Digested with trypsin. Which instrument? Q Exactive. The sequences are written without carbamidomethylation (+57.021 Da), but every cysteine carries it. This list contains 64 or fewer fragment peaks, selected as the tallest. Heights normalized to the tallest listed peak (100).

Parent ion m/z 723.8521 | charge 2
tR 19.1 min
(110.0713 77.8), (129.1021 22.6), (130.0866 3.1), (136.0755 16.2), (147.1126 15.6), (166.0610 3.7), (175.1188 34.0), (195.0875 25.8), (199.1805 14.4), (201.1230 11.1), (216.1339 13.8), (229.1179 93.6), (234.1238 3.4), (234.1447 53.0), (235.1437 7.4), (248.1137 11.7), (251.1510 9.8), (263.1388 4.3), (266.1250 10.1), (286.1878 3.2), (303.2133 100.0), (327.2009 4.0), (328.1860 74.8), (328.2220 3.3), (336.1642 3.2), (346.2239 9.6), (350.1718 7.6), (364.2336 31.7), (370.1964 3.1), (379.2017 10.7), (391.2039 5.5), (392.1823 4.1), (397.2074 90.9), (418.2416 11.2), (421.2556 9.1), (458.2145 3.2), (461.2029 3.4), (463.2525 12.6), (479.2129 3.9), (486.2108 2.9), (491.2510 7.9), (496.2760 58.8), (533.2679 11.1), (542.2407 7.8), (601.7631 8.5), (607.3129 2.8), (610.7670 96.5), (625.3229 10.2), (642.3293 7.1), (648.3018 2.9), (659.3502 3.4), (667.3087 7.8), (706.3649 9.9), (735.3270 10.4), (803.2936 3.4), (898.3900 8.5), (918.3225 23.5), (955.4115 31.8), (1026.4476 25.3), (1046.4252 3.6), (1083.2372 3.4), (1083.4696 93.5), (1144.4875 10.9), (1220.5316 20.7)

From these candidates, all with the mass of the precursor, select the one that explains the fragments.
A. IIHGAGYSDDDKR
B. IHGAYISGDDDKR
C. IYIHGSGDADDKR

IIHGAGYSDDDKR (A). Matched b and y ion counts: 16 for A, 10 for B and 6 for C.

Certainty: 0.99
Peak assignments:
175.1188 → y1
303.2133 → y2
418.2416 → y3
533.2679 → y4
735.3270 → y6
898.3900 → y7
955.4115 → y8
1026.4476 → y9
1083.4696 → y10
542.2407 → y10++
1220.5316 → y11
610.7670 → y11++
667.3087 → y12++
364.2336 → b3
421.2556 → b4
1144.4875 → b11
286.1878 → y2-NH3
601.7631 → y11-H2O++
346.2239 → b3-H2O
391.2039 → b8-H2O++
199.1805 → a2
195.0875 → internal HG
251.1510 → internal IH
266.1250 → internal HGA
110.0713 → imm. H
136.0755 → imm. Y